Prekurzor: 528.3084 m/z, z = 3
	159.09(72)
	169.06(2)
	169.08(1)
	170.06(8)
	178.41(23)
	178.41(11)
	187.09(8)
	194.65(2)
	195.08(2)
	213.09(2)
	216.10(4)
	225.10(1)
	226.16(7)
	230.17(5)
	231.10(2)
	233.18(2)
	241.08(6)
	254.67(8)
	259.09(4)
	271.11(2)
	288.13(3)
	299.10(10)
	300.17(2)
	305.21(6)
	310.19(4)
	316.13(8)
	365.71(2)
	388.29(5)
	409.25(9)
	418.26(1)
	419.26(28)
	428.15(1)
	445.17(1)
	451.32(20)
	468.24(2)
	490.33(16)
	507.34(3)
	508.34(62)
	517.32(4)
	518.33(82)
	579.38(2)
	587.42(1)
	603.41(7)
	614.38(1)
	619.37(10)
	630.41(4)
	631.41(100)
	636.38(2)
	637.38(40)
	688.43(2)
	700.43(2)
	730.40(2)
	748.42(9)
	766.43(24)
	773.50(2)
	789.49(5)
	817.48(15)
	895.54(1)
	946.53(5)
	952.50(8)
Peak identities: 631.41 (b3), 518.33 (b2), 159.09 (imm. W), 508.34 (y2), 637.38 (y3), 419.26 (b1), 766.43 (y4), 451.32 (y1), 490.33 (a2), 817.48 (b4), 619.37 (y3-H2O), 748.42 (y4-H2O), 952.50 (y5), 316.13 (internal WE), 254.67 (y2(2+)), 603.41 (a3), 226.16 (y1(2+)), 305.21 (whole tag), 241.08 (internal EE-H2O), 946.53 (b5), 789.49 (a4), 310.19 (y3-H2O(2+)), 259.09 (internal EE), 288.13 (internal WE-CO), 468.24 (y5-NH3(2+)), 231.10 (internal EE-CO), 300.17 (internal LW), 445.17 (internal WEE), 614.38 (b3-NH3)
Proposed peptide: [TMTpro]-NVLWEEGK[TMTpro] - near certain
Mods: a TMTpro tag on the N-terminus and a TMTpro tag on K8 | Precursor mass error: +1.4 ppm | Backbone bonds with an ion: 7 of 7 | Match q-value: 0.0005 | Protein's organism: Homo sapiens | Measured neutral mass: 1581.903 Da | Termini: one end was not made by the enzyme | Residues the ladder does not order: none

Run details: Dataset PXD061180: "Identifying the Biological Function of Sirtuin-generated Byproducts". Derived from Homo sapiens. Enzyme: trypsin. MS2 spectra: HCD, acquired on Orbitrap Fusion Lumos.